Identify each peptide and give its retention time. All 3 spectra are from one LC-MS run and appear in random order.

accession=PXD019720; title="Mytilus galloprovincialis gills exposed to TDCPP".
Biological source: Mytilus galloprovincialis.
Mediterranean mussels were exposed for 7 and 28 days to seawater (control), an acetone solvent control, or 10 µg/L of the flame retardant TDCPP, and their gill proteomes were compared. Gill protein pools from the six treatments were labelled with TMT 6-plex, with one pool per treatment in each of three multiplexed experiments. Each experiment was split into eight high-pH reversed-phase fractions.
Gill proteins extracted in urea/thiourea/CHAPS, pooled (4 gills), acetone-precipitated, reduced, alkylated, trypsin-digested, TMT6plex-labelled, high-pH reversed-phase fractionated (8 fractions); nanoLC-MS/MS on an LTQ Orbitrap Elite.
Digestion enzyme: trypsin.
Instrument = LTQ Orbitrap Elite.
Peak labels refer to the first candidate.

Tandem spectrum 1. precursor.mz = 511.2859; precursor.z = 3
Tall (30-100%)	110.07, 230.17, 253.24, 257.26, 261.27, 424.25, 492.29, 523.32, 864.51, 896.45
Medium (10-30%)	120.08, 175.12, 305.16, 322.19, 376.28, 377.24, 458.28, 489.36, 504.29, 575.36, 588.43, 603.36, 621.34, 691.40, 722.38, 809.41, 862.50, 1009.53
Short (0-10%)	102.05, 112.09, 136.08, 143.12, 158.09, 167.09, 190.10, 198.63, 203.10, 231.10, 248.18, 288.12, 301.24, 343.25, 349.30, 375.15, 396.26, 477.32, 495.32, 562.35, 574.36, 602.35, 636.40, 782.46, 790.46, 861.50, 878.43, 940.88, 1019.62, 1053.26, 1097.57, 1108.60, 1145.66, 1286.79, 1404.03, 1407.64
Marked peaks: {"102.05": "imm(E)", "110.07": "imm(H)", "112.09": "imm(R-NH3)", "120.08": "imm(F)", "158.09": "y1-NH3", "175.12": "y1", "203.10": "TE-CO internal", "230.17": "intact tag", "231.10": "TE internal", "288.12": "TEG internal", "305.16": "y2-NH3", "322.19": "y2", "375.15": "STEG internal", "396.26": "a1", "424.25": "b1", "492.29": "y4", "495.32": "a2", "523.32": "b2", "621.34": "y5", "636.40": "b3", "722.38": "y6", "809.41": "y7", "878.43": "y8-H2O", "896.45": "y8", "1009.53": "y9", "1097.57": "b8", "1108.60": "y10"}
Call: [TMT6plex]-H[Carbamidomethyl]VLSSTEGIFR
Estimated confidence: 0.90
Eluted at 95.4 min

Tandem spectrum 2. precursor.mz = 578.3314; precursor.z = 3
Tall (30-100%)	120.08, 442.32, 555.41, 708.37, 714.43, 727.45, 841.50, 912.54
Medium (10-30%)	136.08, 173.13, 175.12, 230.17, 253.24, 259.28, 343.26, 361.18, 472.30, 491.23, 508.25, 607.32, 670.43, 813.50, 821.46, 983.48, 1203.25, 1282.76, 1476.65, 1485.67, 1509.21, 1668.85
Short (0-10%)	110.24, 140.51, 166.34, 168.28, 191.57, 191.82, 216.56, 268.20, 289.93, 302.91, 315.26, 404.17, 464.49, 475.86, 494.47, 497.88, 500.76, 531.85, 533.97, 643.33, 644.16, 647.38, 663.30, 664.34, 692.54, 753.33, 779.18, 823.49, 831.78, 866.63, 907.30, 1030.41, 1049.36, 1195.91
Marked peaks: {"120.08": "imm(F)", "175.12": "y1", "230.17": "intact tag", "315.26": "a1", "343.26": "b1", "361.18": "y3", "442.32": "b2", "491.23": "y4-NH3", "508.25": "y4", "555.41": "b3", "607.32": "y5", "670.43": "b4", "708.37": "y6", "727.45": "b5", "813.50": "a6", "821.46": "y7", "823.49": "b6-H2O", "841.50": "b6", "912.54": "b7"}
Call: [TMT6plex]-LVIN[Deamidated]GNAITVFGER
Estimated confidence: 0.99
Eluted at 177.4 min

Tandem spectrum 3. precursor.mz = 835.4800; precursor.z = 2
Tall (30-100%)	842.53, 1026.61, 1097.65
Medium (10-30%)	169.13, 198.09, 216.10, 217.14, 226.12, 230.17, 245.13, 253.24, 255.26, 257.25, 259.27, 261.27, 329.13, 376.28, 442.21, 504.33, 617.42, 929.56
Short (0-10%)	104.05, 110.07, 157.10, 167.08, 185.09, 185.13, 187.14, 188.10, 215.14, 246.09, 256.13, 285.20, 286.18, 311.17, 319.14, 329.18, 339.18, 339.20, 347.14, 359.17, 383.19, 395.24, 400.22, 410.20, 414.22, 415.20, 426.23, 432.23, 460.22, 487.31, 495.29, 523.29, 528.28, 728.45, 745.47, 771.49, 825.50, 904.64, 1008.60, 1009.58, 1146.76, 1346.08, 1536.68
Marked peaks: {"104.05": "imm(M)", "157.10": "PS-CO internal", "167.08": "PS-H2O internal", "185.09": "PS internal", "185.13": "LA internal", "187.14": "TL-CO internal", "188.10": "NT-CO internal", "198.09": "NT-H2O internal", "215.14": "TL internal", "216.10": "NT internal", "217.14": "a2", "226.12": "PQ internal", "230.17": "intact tag", "245.13": "b2", "246.09": "MN internal", "256.13": "APS internal", "286.18": "TLA internal", "311.17": "NTL-H2O internal", "329.13": "MNT-H2O internal", "329.18": "NTL internal", "339.20": "PQL internal", "347.14": "MNT internal", "359.17": "b3", "376.28": "y1", "400.22": "NTLA internal", "410.20": "PSPQ internal", "426.23": "SPQL internal", "432.23": "a4", "442.21": "b4-H2O", "460.22": "b4", "487.31": "y2-NH3", "504.33": "y2", "523.29": "PSPQL internal", "617.42": "y3", "728.45": "y4-NH3", "745.47": "y4", "825.50": "y5-NH3", "842.53": "y5", "929.56": "y6", "1008.60": "y7-H2O", "1009.58": "y7-NH3", "1026.61": "y7", "1097.65": "y8"}
Call: LMNTLAPSPQLQK[TMT6plex]
Estimated confidence: 0.99
Eluted at 111.2 min